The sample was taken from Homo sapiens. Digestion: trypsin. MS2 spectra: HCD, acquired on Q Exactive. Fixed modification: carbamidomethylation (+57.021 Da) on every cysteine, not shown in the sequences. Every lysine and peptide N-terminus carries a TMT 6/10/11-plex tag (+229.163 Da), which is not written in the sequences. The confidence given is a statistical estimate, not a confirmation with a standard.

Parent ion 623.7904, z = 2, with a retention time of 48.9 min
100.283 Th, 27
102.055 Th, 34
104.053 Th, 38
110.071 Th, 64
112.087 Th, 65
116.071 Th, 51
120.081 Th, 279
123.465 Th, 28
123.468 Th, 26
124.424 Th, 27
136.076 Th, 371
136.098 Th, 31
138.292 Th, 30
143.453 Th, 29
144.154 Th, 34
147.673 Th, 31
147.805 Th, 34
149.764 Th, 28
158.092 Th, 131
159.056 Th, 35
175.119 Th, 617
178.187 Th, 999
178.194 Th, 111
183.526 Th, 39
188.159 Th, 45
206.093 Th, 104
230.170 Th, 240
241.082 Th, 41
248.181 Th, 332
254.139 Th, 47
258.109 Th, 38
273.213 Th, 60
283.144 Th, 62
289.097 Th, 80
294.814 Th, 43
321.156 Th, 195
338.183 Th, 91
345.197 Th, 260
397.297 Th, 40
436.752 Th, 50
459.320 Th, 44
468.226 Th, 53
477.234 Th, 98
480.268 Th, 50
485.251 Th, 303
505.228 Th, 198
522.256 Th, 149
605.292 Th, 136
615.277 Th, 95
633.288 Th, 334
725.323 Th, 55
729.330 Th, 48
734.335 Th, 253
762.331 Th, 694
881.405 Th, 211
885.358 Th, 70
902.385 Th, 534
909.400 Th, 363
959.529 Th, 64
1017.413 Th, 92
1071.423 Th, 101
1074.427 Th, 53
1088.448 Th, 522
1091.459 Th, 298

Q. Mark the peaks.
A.
mz,ion
175.119,y1 +R
338.183,y2 +Y
485.251,y3 +F
902.385,y6 +CQE
345.197,b1 +D
505.228,b2 +C
633.288,b3 +Q
762.331,b4 +E
909.400,b5 +F
158.092,y1-NH3
321.156,y2-NH3
468.226,y3-NH3
725.323,y5-NH3
885.358,y6-NH3
477.234,a2
605.292,a3
734.335,a4
881.405,a5
615.277,precursor-NH3 2+
258.109,int. QE
289.097,int. CQ
102.055,E immonium
112.087,R-NH3 immonium
120.081,F immonium
136.076,Y immonium
230.170,intact tag

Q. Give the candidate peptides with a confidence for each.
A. DCQEFYR, 99%

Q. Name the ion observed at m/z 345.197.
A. m/z 345.197 is b1: the first residue (D), charge 1+.

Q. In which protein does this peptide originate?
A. Caspase recruitment domain-containing protein 19 (CARD19, Q96LW7), residues 76 to 82.

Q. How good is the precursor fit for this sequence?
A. Taking 623.7898 as the calculated m/z, the error equals +0.9 ppm.

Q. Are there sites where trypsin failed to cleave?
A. Missed sites: 0.